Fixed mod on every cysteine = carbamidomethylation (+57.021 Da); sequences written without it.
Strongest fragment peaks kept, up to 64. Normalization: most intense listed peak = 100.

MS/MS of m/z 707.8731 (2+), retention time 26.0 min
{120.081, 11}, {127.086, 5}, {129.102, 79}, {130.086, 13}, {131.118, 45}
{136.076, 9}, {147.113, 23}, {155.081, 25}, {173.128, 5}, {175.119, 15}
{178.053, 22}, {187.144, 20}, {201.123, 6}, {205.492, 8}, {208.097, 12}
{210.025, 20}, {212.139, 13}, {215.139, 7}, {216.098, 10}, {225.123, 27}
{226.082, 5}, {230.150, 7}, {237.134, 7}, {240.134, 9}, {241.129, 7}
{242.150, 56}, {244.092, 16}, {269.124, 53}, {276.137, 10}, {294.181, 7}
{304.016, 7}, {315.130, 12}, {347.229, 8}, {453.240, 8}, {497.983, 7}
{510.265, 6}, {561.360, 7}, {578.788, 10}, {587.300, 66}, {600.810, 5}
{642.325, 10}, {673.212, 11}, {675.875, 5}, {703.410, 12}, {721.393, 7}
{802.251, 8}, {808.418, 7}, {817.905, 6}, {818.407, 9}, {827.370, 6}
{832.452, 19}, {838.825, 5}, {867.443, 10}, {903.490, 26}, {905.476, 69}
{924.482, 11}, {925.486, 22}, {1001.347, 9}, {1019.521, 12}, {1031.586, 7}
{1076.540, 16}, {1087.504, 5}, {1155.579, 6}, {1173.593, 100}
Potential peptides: {"IQPGNPSCTLSLK": 0.99}
Chemical formula: C60H103N17O20S | Error: +2.2 ppm | Cleavages seen: 9 of 12 | Measured neutral mass: 1413.732 Da
Fragment ions:
y_1 147.113
y_3 347.229
y_5 561.360
y_6 721.393
y_7 808.418
y_8 905.476
y_8(2+) 453.240
y_9 1019.521
y_10 1076.540
y_11 1173.593
y_11(2+) 587.300
b_2 242.150
b_5 510.265
y_1-H2O 129.102
y_1-NH3 130.086
y_11-H2O 1155.579
y_11-NH3(2+) 578.788
y_12-H2O(2+) 642.325
b_2-NH3 225.123
PG-CO internal 127.086
PG internal 155.081
LS-CO internal 173.128
TL-CO internal 187.144
LS internal 201.123
TL internal 215.139
PGN internal 269.124

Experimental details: Material from Homo sapiens was analysed. The sample: material: oocyte (single cell); time: germinal vesicle stage; treatment: none (immature). The protein sample was treated with trypsin for digestion. Instrument = Q Exactive HF; fragmentation = HCD.